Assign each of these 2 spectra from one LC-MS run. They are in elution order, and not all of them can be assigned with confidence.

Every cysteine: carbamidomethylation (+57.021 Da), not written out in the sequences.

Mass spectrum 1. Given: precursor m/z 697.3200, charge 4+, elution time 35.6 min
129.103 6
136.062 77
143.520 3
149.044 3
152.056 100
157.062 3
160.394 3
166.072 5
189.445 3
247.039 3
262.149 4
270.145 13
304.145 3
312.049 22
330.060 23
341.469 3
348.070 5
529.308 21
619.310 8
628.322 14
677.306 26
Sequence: not identified
Neutral mass: 2785.251 Da

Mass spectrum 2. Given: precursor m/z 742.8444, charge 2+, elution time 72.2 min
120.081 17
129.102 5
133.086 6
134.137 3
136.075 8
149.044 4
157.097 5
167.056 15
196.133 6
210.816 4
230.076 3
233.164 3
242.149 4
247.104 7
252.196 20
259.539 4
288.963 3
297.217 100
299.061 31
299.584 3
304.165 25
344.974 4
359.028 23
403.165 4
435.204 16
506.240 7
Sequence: unknown
Neutral mass: 1483.674 Da

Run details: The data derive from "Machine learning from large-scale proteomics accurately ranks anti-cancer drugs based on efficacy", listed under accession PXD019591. The sample was taken from Homo sapiens. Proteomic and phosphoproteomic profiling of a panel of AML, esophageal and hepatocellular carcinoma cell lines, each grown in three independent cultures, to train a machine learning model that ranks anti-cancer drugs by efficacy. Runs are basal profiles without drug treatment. Experimental condition: material: cancer cell line. The enzyme used for digestion was trypsin. The peptides were measured on Q Exactive Plus.